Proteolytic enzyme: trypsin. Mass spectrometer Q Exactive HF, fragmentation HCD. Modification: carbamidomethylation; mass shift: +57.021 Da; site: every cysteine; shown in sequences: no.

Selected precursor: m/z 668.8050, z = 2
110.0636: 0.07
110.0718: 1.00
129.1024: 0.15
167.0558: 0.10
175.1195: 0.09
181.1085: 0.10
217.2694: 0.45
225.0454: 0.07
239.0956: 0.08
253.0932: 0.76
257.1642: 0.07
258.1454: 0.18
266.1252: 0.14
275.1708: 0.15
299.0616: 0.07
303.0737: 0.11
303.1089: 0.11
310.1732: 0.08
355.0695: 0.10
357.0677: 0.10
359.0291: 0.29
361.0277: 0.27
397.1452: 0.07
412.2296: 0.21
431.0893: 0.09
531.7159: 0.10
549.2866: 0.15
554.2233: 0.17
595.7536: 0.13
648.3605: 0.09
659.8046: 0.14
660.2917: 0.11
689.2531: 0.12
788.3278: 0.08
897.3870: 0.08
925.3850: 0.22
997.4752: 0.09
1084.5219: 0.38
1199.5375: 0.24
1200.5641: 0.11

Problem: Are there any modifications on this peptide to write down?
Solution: No modification to report.

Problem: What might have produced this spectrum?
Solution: HDSGYEVHHQK
Est. probability: 0.99

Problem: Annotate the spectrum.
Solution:
immonium H	110.0718
y1-H2O	129.1024
b2	253.0932
y2-NH3	258.1454
int. HQ	266.1252
y2	275.1708
b4	397.1452
y3	412.2296
b9++	531.7159
y4	549.2866
b10++	595.7536
y5	648.3605
prec-H2O++	659.8046
prec-NH3++	660.2917
b6	689.2531
b7	788.3278
a8	897.3870
b8	925.3850
y8	997.4752
y9	1084.5219
y10	1199.5375

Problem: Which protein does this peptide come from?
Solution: Amyloid-beta precursor protein (APP, P05067), residues 677 to 687.